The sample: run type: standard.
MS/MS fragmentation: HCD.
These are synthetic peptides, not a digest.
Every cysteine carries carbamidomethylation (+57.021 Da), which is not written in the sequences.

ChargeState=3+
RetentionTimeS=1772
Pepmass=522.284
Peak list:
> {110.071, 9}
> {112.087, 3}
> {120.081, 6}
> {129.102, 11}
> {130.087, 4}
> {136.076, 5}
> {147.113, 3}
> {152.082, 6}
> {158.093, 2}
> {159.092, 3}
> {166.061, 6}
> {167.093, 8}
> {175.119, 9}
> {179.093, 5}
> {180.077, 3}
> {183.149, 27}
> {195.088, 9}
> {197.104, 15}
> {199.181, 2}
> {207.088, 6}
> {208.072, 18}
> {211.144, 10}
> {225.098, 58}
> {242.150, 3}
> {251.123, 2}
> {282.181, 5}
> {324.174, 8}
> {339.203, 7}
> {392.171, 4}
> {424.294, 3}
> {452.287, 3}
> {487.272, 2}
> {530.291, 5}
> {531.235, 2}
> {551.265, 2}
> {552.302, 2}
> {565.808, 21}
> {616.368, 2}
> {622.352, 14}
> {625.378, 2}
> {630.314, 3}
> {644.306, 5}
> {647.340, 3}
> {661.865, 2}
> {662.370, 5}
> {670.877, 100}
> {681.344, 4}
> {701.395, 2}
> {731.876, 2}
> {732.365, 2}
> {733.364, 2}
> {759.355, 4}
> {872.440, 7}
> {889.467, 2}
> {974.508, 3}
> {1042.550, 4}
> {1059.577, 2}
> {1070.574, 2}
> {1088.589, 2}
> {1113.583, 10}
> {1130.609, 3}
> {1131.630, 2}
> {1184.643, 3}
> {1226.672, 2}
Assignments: 175.119 [y1+] | 392.171 [y3+] | 647.340 [y5+] | 324.174 [y5++] | 889.467 [y7+] | 1059.577 [y9+] | 530.291 [y9++] | 1130.609 [y10+] | 565.808 [y10++] | 622.352 [y11++] | 670.877 [y12++] | 225.098 [b2+] | 158.093 [y1-NH3+] | 630.314 [y5-NH3+] | 759.355 [y6-NH3+] | 872.440 [y7-NH3+] | 1042.550 [y9-NH3+] | 1113.583 [y10-NH3+] | 1226.672 [y11-NH3+] | 661.865 [y12-H2O++] | 662.370 [y12-NH3++] | 207.088 [b2-H2O+] | 197.104 [a2+] | 183.149 [int. PI-CO] | 211.144 [int. PI] | 242.150 [int. IAG] | 282.181 [int. PIA] | 339.203 [int. PIAG] | 452.287 [int. PIAGI] | 110.071 [imm. H] | 112.087 [imm. R-NH3]
Assignment: SHPIAGILEVRGCR
Reliability: very high
Competing matches: none close
Modifications: only the fixed ones
Chemical formula: C66H113N23O19S
Monoisotopic mass: 1563.8304 Da
Matched intensity: 73%
Bond coverage: 8 of 13
Neutral mass: 1563.830 Da
Order not fixed by the main ion series: S1-H2, G6-I7, L8-E9, V10-R11, G12-C13